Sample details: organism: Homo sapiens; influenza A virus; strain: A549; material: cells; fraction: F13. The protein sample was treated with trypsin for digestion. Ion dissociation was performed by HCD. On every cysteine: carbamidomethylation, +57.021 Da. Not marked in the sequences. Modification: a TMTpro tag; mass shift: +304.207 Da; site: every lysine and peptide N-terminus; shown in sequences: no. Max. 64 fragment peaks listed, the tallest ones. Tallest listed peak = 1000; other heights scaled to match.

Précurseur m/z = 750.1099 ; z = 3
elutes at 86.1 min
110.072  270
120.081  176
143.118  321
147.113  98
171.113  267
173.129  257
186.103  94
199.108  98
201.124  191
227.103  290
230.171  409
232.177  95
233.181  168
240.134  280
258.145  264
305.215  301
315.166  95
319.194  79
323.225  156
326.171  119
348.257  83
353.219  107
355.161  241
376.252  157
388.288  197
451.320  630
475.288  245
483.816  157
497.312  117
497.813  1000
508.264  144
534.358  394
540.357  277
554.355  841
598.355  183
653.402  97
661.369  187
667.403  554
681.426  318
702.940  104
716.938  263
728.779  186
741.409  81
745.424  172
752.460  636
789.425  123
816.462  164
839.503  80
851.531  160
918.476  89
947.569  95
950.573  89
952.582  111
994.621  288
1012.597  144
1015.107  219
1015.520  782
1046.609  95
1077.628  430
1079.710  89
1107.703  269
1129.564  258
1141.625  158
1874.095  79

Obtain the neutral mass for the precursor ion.
The expression (m/z − 1.00728) × 3 evaluates to 2247.308 Da.

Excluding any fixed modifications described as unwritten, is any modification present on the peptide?
Yes. To be listed: oxidation on M11.

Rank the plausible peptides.
AKGEIPEVAFM[+15.9949]K (99%)

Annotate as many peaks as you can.
120.081: imm(F) | 305.215: whole tag | 326.171: int. PEV | 348.257: a1 | 376.252: b1 | 451.320: y1 | 497.813: b4^2+ | 534.358: y2-64 | 554.355: b5^2+ | 598.355: y2 | 667.403: b7^2+ | 681.426: y3-64 | 716.938: b8^2+ | 728.779: prec-64^3+ | 745.424: y3 | 752.460: b9^2+ | 816.462: y4 | 851.531: y5-64 | 994.621: b4 | 1077.628: y7-64 | 1079.710: a5 | 1107.703: b5 | 1141.625: y7

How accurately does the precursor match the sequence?
Compared with the calculated m/z (750.1112), the error amounts to -1.8 ppm.

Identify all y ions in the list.
y1, y2, y3, y4 and y7.

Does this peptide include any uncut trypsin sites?
missed=1; after K2.

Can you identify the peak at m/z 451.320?
m/z 451.320 represents y1, namely the last residue (K), charge 1+.